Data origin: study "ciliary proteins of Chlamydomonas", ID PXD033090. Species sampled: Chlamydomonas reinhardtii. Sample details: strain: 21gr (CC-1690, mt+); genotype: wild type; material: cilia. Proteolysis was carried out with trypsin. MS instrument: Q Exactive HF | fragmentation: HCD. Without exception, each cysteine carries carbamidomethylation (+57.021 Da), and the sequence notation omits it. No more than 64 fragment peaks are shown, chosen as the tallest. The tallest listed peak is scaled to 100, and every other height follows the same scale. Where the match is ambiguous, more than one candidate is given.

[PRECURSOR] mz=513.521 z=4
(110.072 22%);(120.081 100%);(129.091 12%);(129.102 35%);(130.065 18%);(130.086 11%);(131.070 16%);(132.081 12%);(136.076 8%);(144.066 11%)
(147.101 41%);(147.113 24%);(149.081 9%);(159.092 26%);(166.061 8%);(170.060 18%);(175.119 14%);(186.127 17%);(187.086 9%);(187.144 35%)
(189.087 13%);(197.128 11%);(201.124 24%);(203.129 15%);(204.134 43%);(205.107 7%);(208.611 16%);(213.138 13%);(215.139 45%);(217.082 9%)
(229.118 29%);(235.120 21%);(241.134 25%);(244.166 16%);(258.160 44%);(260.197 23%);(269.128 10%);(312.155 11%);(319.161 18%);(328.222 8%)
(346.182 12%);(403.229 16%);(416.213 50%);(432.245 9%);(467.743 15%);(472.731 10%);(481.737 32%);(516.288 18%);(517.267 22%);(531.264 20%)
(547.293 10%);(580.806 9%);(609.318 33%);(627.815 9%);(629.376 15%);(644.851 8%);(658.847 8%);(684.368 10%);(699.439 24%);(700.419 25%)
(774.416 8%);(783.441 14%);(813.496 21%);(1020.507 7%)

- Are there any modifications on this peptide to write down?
  Nope.

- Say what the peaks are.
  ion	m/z
H immonium	110.072
F immonium	120.081
y1-H2O	129.102
y1-NH3	130.086
y1	147.113
a2	189.087
y2	204.134
y4(2+)	208.611
b2	217.082
b3-H2O	312.155
y3	319.161
y4	416.213
b9-H2O(2+)	472.731
b9(2+)	481.737
b11(2+)	580.806
b12(2+)	609.318
b13(2+)	658.847

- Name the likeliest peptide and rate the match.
  DTLIGHTSHVVGVAFTPDGK (confidence 99%)
Probable co-eluting peptide: TLLALVAGGGR, 2+, precursor 514.32. Ions: y1 175.119, b2 215.139, b3 328.222, y4 346.182, y6 516.288, y7 629.376, y9 813.496